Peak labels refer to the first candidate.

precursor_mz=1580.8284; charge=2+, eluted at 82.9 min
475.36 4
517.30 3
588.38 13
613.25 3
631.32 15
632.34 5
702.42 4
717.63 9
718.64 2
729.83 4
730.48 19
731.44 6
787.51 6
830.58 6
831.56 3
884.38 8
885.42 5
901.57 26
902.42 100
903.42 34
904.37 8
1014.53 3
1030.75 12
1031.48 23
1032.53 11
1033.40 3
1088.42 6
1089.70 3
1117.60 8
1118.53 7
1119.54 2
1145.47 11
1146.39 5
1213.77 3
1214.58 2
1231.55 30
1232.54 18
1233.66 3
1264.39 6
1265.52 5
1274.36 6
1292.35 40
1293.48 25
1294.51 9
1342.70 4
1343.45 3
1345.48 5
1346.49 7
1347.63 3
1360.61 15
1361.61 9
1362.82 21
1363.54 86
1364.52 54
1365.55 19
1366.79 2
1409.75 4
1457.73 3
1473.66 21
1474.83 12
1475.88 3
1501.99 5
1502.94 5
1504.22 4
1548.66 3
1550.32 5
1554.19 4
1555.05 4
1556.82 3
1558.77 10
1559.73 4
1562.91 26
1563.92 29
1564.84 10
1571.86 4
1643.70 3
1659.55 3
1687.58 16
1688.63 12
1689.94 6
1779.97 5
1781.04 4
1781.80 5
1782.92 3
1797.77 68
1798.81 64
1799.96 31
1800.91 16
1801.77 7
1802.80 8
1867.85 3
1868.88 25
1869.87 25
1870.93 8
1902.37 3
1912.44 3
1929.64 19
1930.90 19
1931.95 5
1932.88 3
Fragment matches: 475.36 = y2 +VK(+229.16) | 588.38 = y3 +L | 830.58 = y5 +LE | 901.57 = y6 +A | 1030.75 = y7 +E | 1117.60 = y8 +S | 1231.55 = y9 +N | 1360.61 = y10 +E | 1473.66 = y11 +L | 1797.77 = y14 +PNI | 1868.88 = y15 +A | 517.30 = b3 +(+229.16)-DAT | 631.32 = b4 +N | 730.48 = b5 +V | 902.42 = b7 +GD | 1031.48 = b8 +E | 1088.42 = b9 +G | 1145.47 = b10 +G | 1292.35 = b11 +F | 1363.54 = b12 +A | 1687.58 = b15 +PNI | 1929.64 = b17 +LE | 1342.70 = y10-H2O | 1779.97 = y14-H2O | 613.25 = b4-H2O | 1274.36 = b11-H2O | 1345.48 = b12-H2O | 1346.49 = b12-NH3 | 1264.39 = a11 | 1571.86 = prec-H2O^2 | 632.34 = b4 13C | 731.44 = b5 13C | 831.56 = y5 13C | 903.42 = b7 13C | 1032.53 = b8 13C | 1118.53 = y8 13C | 1146.39 = b10 13C | 1232.54 = y9 13C | 1293.48 = b11 13C | 1347.63 = b12-NH3 13C | 1361.61 = y10 13C | 1364.52 = b12 13C | 1474.83 = y11 13C | 1688.63 = b15 13C | 1781.04 = y14-H2O 13C | 1798.81 = y14 13C | 1869.87 = y15 13C
Sequence: (+229.16)-DATNVGDEGGFAPNILENSEALELVK(+229.16) (prob. 99%)
Mods: a TMT 6/10/11-plex tag on the N-terminus and a TMT 6/10/11-plex tag on K26
Formula: C132[13C]8H224N32[15N]2O48
Theoretical neutral mass: 3159.6341 Da
Mass error: +2.6 ppm
Matched intensity: 71%
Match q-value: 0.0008
Species: Mus musculus
Neutral mass: 3159.642 Da
Residues whose order the peaks leave open: D1-T3, G6-D7, P13-I15, L22-E23, V25-K26

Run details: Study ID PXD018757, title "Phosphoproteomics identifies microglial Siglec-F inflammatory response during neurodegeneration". The analysed material came from Mus musculus. Experimental condition: method: TMT labelled, phosphopeptide enrichment, LC-MS/MS. For digestion, trypsin was used. These are CID spectra. Fragment m/z values are accurate only to about 0.5.